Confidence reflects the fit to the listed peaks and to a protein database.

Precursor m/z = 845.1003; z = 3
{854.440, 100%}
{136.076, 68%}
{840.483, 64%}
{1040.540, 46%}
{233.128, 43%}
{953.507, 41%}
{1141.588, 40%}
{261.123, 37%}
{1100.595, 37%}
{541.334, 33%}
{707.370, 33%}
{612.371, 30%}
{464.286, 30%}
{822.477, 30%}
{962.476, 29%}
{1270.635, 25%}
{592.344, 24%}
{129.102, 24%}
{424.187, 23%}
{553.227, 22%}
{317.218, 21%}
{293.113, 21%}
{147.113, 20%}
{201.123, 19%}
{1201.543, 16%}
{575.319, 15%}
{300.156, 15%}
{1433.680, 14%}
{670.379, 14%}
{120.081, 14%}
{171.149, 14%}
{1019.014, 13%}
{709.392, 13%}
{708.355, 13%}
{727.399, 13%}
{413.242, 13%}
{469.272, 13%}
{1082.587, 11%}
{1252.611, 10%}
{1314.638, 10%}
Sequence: EVAKELGLPYYETSVFDQFGIK
Conf.: 0.99
Formula: C119H177N25O36; Calculated monoisotopic mass: 2532.2788 Da; Matched intensity: 87%; Cleavages seen: 16 of 21; Neutral mass: 2532.279 Da; Residues the ladder does not order: E1-A3, K4-L6, G20-I21
Ion assignments:
{854.440, 100%} (y7)
{136.076, 68%} (imm. Y)
{840.483, 64%} (b8)
{1040.540, 46%} (y9)
{233.128, 43%} (internal PY-CO)
{953.507, 41%} (y8)
{1141.588, 40%} (y10)
{261.123, 37%} (internal PY)
{1100.595, 37%} (b10)
{541.334, 33%} (unassigned)
{707.370, 33%} (y6)
{612.371, 30%} (unassigned)
{464.286, 30%} (y4)
{822.477, 30%} (b8-H2O)
{962.476, 29%} (b17-H2O++)
{1270.635, 25%} (y11)
{592.344, 24%} (y5)
{129.102, 24%} (y1-H2O)
{424.187, 23%} (internal PYY)
{553.227, 22%} (internal PYYE)
{317.218, 21%} (y3)
{293.113, 21%} (internal YE)
{147.113, 20%} (y1)
{201.123, 19%} (a2)
{1201.543, 16%} (unassigned)
{575.319, 15%} (y5-NH3)
{300.156, 15%} (b3)
{1433.680, 14%} (unassigned)
{670.379, 14%} (b6)
{120.081, 14%} (imm. F)
{171.149, 14%} (unassigned)
{1019.014, 13%} (unassigned)
{709.392, 13%} (b7-H2O)
{708.355, 13%} (unassigned)
{727.399, 13%} (b7)
{413.242, 13%} (internal ELGL)
{469.272, 13%} (b9++)
{1082.587, 11%} (b10-H2O)
{1252.611, 10%} (y11-H2O)
{1314.638, 10%} (unassigned)

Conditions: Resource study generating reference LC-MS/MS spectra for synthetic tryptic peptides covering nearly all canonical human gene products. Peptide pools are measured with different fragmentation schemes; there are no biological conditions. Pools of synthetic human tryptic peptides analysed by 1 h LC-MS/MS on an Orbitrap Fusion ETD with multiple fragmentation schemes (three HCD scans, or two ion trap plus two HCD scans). Fragmentation mode: HCD. The peptides are synthetic standards.